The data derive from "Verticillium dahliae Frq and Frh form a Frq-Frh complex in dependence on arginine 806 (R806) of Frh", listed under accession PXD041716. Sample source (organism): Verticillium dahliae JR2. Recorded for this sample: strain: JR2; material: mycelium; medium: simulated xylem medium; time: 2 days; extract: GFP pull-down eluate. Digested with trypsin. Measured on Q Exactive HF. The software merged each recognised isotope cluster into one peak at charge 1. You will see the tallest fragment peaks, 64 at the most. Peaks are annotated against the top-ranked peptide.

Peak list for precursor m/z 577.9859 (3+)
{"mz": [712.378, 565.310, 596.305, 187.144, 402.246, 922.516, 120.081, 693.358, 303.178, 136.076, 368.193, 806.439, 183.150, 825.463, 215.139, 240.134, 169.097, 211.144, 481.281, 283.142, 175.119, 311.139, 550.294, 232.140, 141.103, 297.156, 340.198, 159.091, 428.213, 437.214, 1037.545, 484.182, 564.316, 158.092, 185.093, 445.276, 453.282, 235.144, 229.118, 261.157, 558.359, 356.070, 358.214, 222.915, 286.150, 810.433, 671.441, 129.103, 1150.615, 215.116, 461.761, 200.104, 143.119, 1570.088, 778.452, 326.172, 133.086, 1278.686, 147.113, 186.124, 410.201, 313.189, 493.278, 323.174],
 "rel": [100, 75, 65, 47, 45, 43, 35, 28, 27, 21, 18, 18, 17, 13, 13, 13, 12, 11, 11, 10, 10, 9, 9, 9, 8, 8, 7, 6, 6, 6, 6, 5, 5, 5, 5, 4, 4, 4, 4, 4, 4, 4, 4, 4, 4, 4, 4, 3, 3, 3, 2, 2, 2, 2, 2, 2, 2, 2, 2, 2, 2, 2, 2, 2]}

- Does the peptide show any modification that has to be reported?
  No, nothing to report.

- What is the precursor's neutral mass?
  1730.936 Da [(m/z − 1.00728) × 3].

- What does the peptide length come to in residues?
  17 residues.

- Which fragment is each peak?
  - y1+, 175.119
- y2+, 232.140
- y3+, 303.178
- y4+, 402.246
- y5+, 565.310
- y6+, 712.378
- y7+, 825.463
- y8+, 922.516
- y8++, 461.761
- y9+, 1037.545
- y12+, 1278.686
- b2+, 215.139
- b9+, 810.433
- y1-NH3+, 158.092
- y2-NH3+, 215.116
- y3-NH3+, 286.150
- b6-H2O+, 493.278
- b7-H2O+, 564.316
- a2+, 187.144
- internal-PA-CO, 141.103
- internal-PA, 169.097
- internal-LP-CO, 183.150
- internal-AAG, 200.104
- internal-LP, 211.144
- internal-LD, 229.118
- internal-PAA, 240.134
- internal-FY-CO, 283.142
- internal-PAAG, 297.156
- internal-FY, 311.139
- internal-AGAL, 313.189
- internal-LDP, 326.172
- internal-PLF, 358.214
- internal-PAAGA, 368.193
- internal-PAAGAL, 481.281
- imm(F), 120.081
- imm(Y), 136.076

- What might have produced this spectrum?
  1. TLPAAGALDPLFYVAGR (0.99)

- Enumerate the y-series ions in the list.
  y1, y2, y3, y4, y5, y6, y7, y8, y9 and y12.

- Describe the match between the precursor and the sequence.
  The calculated m/z comes out at 577.9858, for an error of +0.2 ppm.

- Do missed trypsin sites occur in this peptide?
  None were missed.